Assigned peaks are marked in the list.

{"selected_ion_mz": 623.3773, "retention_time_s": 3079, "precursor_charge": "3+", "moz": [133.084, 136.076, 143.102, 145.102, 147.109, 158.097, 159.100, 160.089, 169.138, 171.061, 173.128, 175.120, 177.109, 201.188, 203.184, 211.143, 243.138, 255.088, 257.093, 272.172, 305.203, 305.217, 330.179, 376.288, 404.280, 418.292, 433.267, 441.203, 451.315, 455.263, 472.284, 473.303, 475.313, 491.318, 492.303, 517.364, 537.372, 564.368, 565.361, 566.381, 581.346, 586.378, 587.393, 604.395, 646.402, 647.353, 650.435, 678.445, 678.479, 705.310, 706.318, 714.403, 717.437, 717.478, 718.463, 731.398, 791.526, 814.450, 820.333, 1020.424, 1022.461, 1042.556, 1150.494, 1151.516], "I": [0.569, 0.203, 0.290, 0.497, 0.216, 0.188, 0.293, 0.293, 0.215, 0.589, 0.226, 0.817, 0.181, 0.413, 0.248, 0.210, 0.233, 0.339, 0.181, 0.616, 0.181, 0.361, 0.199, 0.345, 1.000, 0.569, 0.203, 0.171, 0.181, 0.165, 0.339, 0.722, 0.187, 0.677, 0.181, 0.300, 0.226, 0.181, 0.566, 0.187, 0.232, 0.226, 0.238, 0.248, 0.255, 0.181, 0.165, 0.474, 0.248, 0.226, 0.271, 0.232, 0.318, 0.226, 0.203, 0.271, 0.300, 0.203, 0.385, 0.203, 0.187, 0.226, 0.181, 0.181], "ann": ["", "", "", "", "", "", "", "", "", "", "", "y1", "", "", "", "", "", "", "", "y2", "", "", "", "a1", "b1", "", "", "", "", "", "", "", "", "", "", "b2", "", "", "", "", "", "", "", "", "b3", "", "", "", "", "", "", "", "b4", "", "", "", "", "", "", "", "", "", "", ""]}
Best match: [+304.2054]-VLEAILPLVQTDPR
P(correct): 0.60
Next best: n/a
Precursor neutral mass: 1867.110 Da

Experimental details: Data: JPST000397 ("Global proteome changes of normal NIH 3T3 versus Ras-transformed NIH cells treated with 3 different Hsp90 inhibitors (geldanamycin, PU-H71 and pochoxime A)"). The sample derives from Mus musculus. Cell pellets after 24 h inhibitor or DMSO treatment; tryptic digestion, iTRAQ 8-plex labelling, peptide fractionation, LC-MS/MS on TripleTOF 5600, quantification with ProteinPilot. Experimental condition: material: cultured fibroblast cells; time: 24 h treatment; medium: DMEM with 10% fetal bovine serum; mixed in run: normal NIH-3T3 and Ras-transformed NIH-3T3 cells treated with vehicle (DMSO), geldanamycin, PU-H71 or pochoxime A. The peptides result from digestion with trypsin. Acquisition instrument: TripleTOF 5600.